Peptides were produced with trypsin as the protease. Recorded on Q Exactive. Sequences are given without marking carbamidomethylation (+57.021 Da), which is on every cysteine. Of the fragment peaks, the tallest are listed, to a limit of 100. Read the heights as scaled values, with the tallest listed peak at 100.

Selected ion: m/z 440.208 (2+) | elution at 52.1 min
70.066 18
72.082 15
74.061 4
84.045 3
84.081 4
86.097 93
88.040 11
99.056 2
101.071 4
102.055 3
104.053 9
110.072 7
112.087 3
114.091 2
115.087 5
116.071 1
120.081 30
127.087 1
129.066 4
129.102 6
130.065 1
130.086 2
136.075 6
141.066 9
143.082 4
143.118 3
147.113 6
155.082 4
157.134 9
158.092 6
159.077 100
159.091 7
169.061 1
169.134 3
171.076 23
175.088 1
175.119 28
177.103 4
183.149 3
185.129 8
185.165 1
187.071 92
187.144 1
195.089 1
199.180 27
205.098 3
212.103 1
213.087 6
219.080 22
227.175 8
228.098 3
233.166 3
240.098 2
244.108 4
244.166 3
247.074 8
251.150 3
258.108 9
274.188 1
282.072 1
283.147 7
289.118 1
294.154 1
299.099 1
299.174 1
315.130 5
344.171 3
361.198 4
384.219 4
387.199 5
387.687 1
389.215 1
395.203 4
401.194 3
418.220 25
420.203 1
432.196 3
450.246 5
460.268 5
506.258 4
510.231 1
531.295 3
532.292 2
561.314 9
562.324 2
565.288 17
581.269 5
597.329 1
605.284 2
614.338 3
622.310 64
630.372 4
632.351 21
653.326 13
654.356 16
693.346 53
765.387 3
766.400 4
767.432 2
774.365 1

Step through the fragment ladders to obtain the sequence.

Taking the precursor at m/z 440.208 with its charge of 2+, we get a neutral mass of 878.401 Da.

y series, C-terminal end first, starting from the mass of water plus a proton (19.018):
y1 175.119: +156.101 = R
y2 361.198: +186.079 = W
y3 418.220: +57.022 = G
y4 565.288: +147.068 = F
y5 622.310: +57.022 = G
y6 693.346: +71.036 = A
Intact peptide (MH+) less the final y ion: 186.06 = perhaps W, or A + D, or E + G (order unknown)

Starting from a proton (1.007), the b series reads from the N-terminus:
b(n) 187.071: +186.064 = perhaps W, or A + D, or E + G (order unknown)
b(n) 258.108: +71.037 = A
b(n) 315.130: +57.022 = G

From these steps alone: (186.064 Da)AGFGWR.

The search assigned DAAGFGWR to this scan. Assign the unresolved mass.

- DA: calculated 186.064, observed 186.064
Calculated mass 878.404 Da; observed 878.401 Da.

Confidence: 99%
Fragment matches: 88.040: a1 | 101.071: int AG-CO | 112.087: imm(R-NH3) | 115.087: int AA-CO | 120.081: imm(F) | 129.066: int AG | 143.082: int AA | 158.092: y1-NH3 | 159.077: a2 | 159.091: imm(W) | 169.061: b2-H2O | 175.119: y1 | 177.103: int GF-CO | 187.071: b2 | 205.098: int GF | 240.098: b3-H2O | 244.108: int GW | 258.108: b3 | 283.147: y4++ | 315.130: b4 | 344.171: y2-NH3 | 361.198: y2 | 401.194: y3-NH3 | 418.220: y3 | 565.288: y4 | 605.284: y5-NH3 | 622.310: y5 | 693.346: y6